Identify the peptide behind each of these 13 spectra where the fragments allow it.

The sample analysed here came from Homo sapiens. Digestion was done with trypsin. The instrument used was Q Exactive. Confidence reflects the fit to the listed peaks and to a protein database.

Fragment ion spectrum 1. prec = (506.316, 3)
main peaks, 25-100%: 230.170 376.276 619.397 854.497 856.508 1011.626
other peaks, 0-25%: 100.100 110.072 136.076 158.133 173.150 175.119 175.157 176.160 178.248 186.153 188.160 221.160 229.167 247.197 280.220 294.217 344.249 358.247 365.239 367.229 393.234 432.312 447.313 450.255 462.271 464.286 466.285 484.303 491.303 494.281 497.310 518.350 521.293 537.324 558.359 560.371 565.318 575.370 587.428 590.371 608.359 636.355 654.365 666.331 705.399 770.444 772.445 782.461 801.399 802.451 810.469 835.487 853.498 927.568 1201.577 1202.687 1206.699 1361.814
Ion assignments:
376.276,y1 +K[TMT6plex]
491.303,y2 +D
590.371,y3 +V
705.399,y4 +D
802.451,y5 +P
587.428,b1 +[TMT6plex]-K[TMT6plex]
294.217,b1++
358.247,b2++ +Q
927.568,b4 +PD
464.286,b4++
230.170,cleaved tag
Matches:
  [TMT6plex]-K[TMT6plex]QPDVDK[TMT6plex]: very likely

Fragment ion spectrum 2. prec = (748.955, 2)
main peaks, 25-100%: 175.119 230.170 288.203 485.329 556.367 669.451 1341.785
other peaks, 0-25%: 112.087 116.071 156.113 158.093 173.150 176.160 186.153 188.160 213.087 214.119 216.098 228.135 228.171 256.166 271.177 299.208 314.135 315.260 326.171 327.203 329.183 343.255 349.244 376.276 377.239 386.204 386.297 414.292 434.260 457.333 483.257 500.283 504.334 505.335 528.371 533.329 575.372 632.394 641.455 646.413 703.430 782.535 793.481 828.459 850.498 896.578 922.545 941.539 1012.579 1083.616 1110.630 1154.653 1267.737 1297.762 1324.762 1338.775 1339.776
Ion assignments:
175.119,y1 +R
288.203,y2 +L
500.283,y4 +PD
828.459,y7 +LNT
941.539,y8 +I
1012.579,y9 +A
1083.616,y10 +A
1154.653,y11 +A
343.255,b1 +[TMT6plex]-I
414.292,b2 +A
485.329,b3 +A
556.367,b4 +A
669.451,b5 +I
782.535,b6 +L
896.578,b7 +N
158.093,y1-NH3
271.177,y2-NH3
386.204,y3-NH3
483.257,y4-NH3
315.260,a1
386.297,a2
457.333,a3
528.371,a4
641.455,a5
213.087,int PD
214.119,int AAA
216.098,int NT
228.135,int LN
256.166,int AAI
314.135,int TPD
326.171,int PDL
327.203,int AAAI
329.183,int LNT
112.087,imm. R-NH3
230.170,cleaved tag
Matches:
  [TMT6plex]-IAAAILNTPDLR: near certain

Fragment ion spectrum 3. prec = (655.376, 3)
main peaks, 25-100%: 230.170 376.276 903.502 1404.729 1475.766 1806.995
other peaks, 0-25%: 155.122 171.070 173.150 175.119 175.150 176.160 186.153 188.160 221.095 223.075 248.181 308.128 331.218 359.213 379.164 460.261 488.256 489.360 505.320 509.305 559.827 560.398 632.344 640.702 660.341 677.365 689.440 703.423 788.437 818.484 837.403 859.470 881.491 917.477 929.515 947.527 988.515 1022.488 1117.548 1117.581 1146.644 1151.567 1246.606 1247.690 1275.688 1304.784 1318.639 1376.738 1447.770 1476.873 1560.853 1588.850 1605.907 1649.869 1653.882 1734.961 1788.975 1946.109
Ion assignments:
376.276,y1 +K[TMT6plex]
489.360,y2 +I
560.398,y3 +A
689.440,y4 +E
818.484,y5 +E
947.527,y6 +E
1304.784,y7 +K[TMT6plex]
703.423,y8++ +T
1476.873,y9 +A
1605.907,y10 +E
359.213,b1 +[TMT6plex]-E
488.256,b2 +E
660.341,b4 +AT
509.305,b5++ +K[TMT6plex]
1146.644,b6 +E
1275.688,b7 +E
1404.729,b8 +E
1475.766,b9 +A
1588.850,b10 +I
929.515,y6-H2O
331.218,a1
460.261,a2
632.344,a4
1247.690,a7
1376.738,a8
1447.770,a9
1560.853,a10
230.170,cleaved tag
Matches:
  [TMT6plex]-EEATK[TMT6plex]EEEAIK[TMT6plex]: near certain

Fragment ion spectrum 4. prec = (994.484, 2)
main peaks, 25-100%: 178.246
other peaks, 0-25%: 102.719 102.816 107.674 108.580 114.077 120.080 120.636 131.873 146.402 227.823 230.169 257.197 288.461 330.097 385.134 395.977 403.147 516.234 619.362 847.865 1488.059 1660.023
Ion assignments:
619.362,y3 +NEK[TMT6plex]
403.147,b4
516.234,b5 +L
385.134,b4-H2O
230.169,cleaved tag
Matches:
  [Acetyl]-ASSDLEQLC[Carbamidomethyl]SHVNEK[TMT6plex]: toss-up

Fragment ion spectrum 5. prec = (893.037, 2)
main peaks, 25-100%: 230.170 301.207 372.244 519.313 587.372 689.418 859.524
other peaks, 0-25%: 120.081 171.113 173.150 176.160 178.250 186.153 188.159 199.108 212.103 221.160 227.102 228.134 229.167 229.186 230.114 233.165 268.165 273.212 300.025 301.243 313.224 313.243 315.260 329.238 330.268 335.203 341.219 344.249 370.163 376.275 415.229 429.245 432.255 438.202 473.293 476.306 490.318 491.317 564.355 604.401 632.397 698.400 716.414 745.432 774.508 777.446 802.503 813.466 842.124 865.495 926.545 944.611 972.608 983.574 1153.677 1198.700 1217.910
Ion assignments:
376.275,y1 +K[TMT6plex]
490.318,y2 +N
587.372,y3 +P
716.414,y4 +E
813.466,y5 +P
926.545,y6 +L
983.574,y7 +G
1153.677,y9 +GI
301.207,b1 +[TMT6plex]-A
372.244,b2 +A
519.313,b3 +F
632.397,b4 +I
689.418,b5 +G
802.503,b6 +I
859.524,b7 +G
972.608,b8 +L
1198.700,b10 +PE
473.293,y2-NH3
698.400,y4-H2O
273.212,a1
344.249,a2
491.317,a3
604.401,a4
774.508,a6
944.611,a8
171.113,int IG
199.108,int PE-CO
212.103,int PN
227.102,int PE
228.134,int GIG
268.165,int GLP
341.219,int IGIG
120.081,imm. F
230.170,cleaved tag
Matches:
  [TMT6plex]-AAFIGIGLPEPNK[TMT6plex]: near certain

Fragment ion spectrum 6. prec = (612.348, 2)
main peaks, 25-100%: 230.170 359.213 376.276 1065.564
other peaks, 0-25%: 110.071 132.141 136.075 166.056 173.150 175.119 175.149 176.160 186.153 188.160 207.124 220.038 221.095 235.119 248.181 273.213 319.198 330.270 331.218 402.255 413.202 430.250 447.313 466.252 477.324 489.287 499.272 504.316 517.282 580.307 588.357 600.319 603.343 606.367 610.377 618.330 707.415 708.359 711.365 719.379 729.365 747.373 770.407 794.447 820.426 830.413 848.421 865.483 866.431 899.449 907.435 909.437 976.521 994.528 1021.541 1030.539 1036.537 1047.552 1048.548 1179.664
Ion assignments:
376.276,y1 +K[TMT6plex]
477.324,y2 +T
606.367,y3 +E
707.415,y4 +T
794.447,y5 +S
865.483,y6 +A
359.213,b1 +[TMT6plex]-E
430.250,b2 +A
517.282,b3 +S
618.330,b4 +T
747.373,b5 +E
848.421,b6 +T
588.357,y3-H2O
499.272,b3-H2O
600.319,b4-H2O
729.365,b5-H2O
830.413,b6-H2O
331.218,a1
402.255,a2
489.287,a3
719.379,a5
820.426,a6
603.343,p-H2O++
230.170,cleaved tag
Matches:
  [TMT6plex]-EASTETK[TMT6plex]: near certain

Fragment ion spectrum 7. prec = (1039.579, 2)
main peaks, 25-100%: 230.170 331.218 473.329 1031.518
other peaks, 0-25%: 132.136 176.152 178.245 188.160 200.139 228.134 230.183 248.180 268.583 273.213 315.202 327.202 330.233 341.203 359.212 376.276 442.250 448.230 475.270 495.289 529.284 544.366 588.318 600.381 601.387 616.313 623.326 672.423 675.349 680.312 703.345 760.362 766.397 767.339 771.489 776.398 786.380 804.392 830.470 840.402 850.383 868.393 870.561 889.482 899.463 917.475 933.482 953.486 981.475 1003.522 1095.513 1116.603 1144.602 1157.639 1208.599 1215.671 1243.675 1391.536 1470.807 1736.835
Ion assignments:
376.276,y1 +K[TMT6plex]
473.329,y2 +P
544.366,y3 +A
601.387,y4 +G
672.423,y5 +A
771.489,y6 +V
870.561,y7 +V
359.212,b1 +[TMT6plex]-E
680.312,b4 +M[Oxidation]SS
767.339,b5 +S
868.393,b6 +T
981.475,b7 +L
1095.513,b8 +N
1208.599,b9 +L
442.250,b2-CH4SO
529.284,b3-CH4SO
616.313,b4-CH4SO
703.345,b5-CH4SO
804.392,b6-CH4SO
850.383,b6-H2O
917.475,b7-CH4SO
1031.518,b8-CH4SO
1144.602,b9-CH4SO
1243.675,b10-CH4SO
1470.807,b13-CH4SO
331.218,a1
840.402,a6
953.486,a7
228.134,int VAG
327.202,int NLV
230.170,cleaved tag
Matches:
  [TMT6plex]-EM[Oxidation]SSSTLNLVVAGAPK[TMT6plex]: near certain

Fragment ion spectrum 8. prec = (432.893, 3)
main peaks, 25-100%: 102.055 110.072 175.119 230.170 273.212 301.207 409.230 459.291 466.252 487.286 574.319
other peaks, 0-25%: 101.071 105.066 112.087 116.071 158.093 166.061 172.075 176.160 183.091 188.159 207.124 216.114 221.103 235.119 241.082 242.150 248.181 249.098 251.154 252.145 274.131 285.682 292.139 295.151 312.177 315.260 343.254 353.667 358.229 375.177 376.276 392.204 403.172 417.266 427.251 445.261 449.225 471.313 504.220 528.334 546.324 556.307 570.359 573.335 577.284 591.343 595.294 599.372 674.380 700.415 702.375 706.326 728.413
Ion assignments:
175.119,y1 +R
312.177,y2 +H
409.230,y3 +P
466.252,y4 +G
595.294,y5 +E
301.207,b1 +[TMT6plex]-A
487.286,b2 +W
574.319,b3 +S
702.375,b4 +Q
158.093,y1-NH3
295.151,y2-NH3
392.204,y3-NH3
449.225,y4-NH3
577.284,y5-H2O
706.326,y6-NH3
353.667,y6-NH3++
556.307,b3-H2O
273.212,a1
459.291,a2
546.324,a3
674.380,a4
207.124,int PH-CO
235.119,int PH
292.139,int GPH
101.071,imm. Q
102.055,imm. E
110.072,imm. H
112.087,imm. R-NH3
230.170,cleaved tag
Matches:
  [TMT6plex]-AWSQEGPHR: near certain

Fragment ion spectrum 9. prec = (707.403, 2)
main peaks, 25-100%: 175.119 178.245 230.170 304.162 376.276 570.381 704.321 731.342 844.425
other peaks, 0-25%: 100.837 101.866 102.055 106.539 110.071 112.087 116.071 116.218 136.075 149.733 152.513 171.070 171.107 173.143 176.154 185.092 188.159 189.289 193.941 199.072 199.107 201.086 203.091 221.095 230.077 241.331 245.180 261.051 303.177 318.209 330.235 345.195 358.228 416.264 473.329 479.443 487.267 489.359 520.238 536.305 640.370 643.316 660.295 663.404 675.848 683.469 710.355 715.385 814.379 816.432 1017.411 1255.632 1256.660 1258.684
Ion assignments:
376.276,y1 +K[TMT6plex]
473.329,y2 +P
570.381,y3 +P
683.469,y4 +I
358.228,b1 +[TMT6plex]-Q
487.267,b2 +E
731.342,b4 +ED
844.425,b5 +I
330.235,a1
816.432,a5
102.055,imm. E
230.170,cleaved tag
Matches:
  [TMT6plex]-QEEDIPPK[TMT6plex]: near certain

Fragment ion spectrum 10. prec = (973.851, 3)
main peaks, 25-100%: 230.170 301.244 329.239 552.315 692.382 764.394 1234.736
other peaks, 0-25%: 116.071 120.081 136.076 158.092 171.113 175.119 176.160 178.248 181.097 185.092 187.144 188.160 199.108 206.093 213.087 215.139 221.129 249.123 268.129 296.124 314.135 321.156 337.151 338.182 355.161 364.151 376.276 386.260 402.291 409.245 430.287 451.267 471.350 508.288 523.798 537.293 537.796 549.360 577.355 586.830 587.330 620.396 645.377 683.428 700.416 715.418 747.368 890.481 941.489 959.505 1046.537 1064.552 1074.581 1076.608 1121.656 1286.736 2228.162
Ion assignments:
175.119,y1 +R
338.182,y2 +Y
451.267,y3 +L
552.315,y4 +T
764.394,y6 +PD
1121.656,y7 +K[TMT6plex]
1234.736,y8 +L
2228.162,y17
329.239,b1 +[TMT6plex]-V
430.287,b2 +T
577.355,b3 +F
692.382,b4 +D
890.481,b6 +PT
1064.552,b8 +SS
158.092,y1-NH3
321.156,y2-NH3
747.368,y6-NH3
959.505,b7-H2O
1046.537,b8-H2O
301.244,a1
402.291,a2
549.360,a3
171.113,int PT-CO
181.097,int PT-H2O
185.092,int DP-CO
187.144,int TL-CO
199.108,int PT
213.087,int DP
215.139,int TL
221.129,int TF-CO
249.123,int TF
296.124,int DPT-H2O
314.135,int DPT
364.151,int TFD
471.350,int LK[TMT6plex]
683.428,int DLK[TMT6plex]P
715.418,int EDLK[TMT6plex]
120.081,imm. F
136.076,imm. Y
230.170,cleaved tag
Matches:
  [TMT6plex]-VTFDPTSSYTLEDLK[TMT6plex]PDTLYR: near certain

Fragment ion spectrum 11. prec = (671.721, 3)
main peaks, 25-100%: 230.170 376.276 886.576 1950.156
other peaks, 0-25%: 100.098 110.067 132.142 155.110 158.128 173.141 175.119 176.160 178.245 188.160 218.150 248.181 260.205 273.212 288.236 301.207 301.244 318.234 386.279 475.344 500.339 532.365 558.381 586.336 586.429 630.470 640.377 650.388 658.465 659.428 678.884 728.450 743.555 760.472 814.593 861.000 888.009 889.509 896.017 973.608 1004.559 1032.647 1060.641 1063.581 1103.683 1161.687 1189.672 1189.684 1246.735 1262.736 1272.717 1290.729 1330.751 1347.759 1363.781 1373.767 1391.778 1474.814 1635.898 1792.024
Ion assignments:
376.276,y1 +K[TMT6plex]
475.344,y2 +V
301.207,b1 +[TMT6plex]-A
658.465,b2 +K[TMT6plex]
386.279,b3++ +L
886.576,b4 +D
973.608,b5 +S
1060.641,b6 +S
1189.684,b7 +E
1290.729,b8 +T
1391.778,b9 +T
558.381,y3-CH4SO
659.428,y4-CH4SO
760.472,y5-CH4SO
1063.581,y8-CH4SO
586.336,b7-H2O++
1272.717,b8-H2O
1373.767,b9-H2O
1474.814,b10-CH4SO
273.212,a1
630.470,a2
743.555,a3
1032.647,a6
1161.687,a7
1262.736,a8
1363.781,a9
650.388,p-CH4SO+++
230.170,cleaved tag
Matches:
  [TMT6plex]-AK[TMT6plex]LDSSETTM[Oxidation]VK[TMT6plex]: near certain

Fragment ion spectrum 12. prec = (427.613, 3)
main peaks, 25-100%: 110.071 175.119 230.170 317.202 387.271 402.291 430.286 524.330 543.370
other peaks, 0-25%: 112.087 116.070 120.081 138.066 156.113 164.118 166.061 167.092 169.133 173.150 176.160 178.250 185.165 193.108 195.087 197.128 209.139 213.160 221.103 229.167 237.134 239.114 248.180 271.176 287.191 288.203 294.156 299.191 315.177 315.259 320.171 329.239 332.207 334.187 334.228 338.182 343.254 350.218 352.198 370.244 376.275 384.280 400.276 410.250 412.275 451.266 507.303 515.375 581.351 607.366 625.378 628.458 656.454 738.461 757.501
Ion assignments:
175.119,y1 +R
288.203,y2 +I
387.271,y3 +V
524.330,y4 +H
625.378,y5 +T
738.461,y6 +L
317.202,b1 +[TMT6plex]-S
430.286,b2 +I
543.370,b3 +I
656.454,b4 +L
757.501,b5 +T
271.176,y2-NH3
370.244,y3-NH3
507.303,y4-NH3
607.366,y5-H2O
412.275,b2-H2O
402.291,a2
515.375,a3
628.458,a4
185.165,int VI-CO
209.139,int HV-CO
213.160,int VI
221.103,int TH-H2O
237.134,int HV
239.114,int TH
320.171,int THV-H2O
334.187,int LTH-H2O
338.182,int THV
350.218,int HVI
352.198,int LTH
451.266,int LTHV
110.071,imm. H
112.087,imm. R-NH3
230.170,cleaved tag
Matches:
  [TMT6plex]-SIILTHVIR: near certain

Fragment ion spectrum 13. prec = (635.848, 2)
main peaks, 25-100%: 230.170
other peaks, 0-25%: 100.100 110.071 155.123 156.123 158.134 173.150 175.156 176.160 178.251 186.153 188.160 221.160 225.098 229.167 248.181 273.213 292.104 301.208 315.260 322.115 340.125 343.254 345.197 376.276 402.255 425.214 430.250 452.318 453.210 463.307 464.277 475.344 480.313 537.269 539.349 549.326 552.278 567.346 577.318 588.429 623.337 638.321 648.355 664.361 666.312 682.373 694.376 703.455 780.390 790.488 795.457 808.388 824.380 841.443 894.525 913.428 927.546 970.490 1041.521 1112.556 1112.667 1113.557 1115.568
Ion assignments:
376.276,y1 +K[TMT6plex]
463.307,y2 +S
623.337,y3 +C[Carbamidomethyl]
694.376,y4 +A
841.443,y5 +F
970.490,y6 +E
301.208,b1 +[TMT6plex]-A
430.250,b2 +E
577.318,b3 +F
648.355,b4 +A
808.388,b5 +C[Carbamidomethyl]
273.213,a1
402.255,a2
549.326,a3
780.390,a5
230.170,cleaved tag
Matches:
  [TMT6plex]-AEFAC[Carbamidomethyl]SK[TMT6plex]: very likely